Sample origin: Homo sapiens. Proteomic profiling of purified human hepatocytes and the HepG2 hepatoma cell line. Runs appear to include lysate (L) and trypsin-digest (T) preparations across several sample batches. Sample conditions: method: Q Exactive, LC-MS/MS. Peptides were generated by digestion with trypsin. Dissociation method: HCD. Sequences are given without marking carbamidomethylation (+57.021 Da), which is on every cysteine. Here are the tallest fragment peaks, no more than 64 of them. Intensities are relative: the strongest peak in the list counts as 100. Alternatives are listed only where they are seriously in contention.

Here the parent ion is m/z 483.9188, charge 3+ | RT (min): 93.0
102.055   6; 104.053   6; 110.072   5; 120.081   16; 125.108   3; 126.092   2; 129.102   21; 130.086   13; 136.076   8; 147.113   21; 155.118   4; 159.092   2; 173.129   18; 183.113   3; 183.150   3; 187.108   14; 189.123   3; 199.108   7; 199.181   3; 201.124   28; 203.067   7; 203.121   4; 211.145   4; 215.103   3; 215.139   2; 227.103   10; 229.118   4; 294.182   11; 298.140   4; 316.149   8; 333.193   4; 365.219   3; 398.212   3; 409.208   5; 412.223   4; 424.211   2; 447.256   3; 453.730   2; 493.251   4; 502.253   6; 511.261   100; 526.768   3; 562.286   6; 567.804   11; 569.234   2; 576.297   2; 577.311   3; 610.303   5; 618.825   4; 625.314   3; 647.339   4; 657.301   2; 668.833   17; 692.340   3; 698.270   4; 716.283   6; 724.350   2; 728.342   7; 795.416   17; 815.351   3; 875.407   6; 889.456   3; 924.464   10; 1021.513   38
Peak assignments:
* 147.11 = y1
* 294.18 = y2
* 365.22 = y3
* 183.11 = y3^2
* 610.30 = y5
* 795.42 = y7
* 398.21 = y7^2
* 924.46 = y8
* 1021.51 = y9
* 511.26 = y9^2
* 567.80 = y10^2
* 625.31 = y11^2
* 668.83 = y12^2
* 201.12 = b2
* 316.15 = b3
* 129.10 = y1-H2O
* 130.09 = y1-NH3
* 453.73 = y8-H2O^2
* 502.25 = y9-H2O^2
* 298.14 = b3-H2O
* 173.13 = a2
* 183.15 = int(IP-CO)
* 199.11 = int(PE-CO)
* 203.07 = int(SD)
* 211.15 = int(IP)
* 227.10 = int(PE)
* 229.12 = int(DI)
* 412.22 = int(PEGK)
* 657.30 = int(PEGKNM)
* 102.06 = Imm-E
* 104.05 = Imm-M
* 120.08 = Imm-F
Leading candidate: LSDIPEGKNMAFK, probability 99%
Modifications: none
Chemical formula: C64H104N16O20S
Monoisotopic mass: 1448.7334 Da
Matched intensity: 76%
Order not shown by the fragments: G7-K8, N9-M10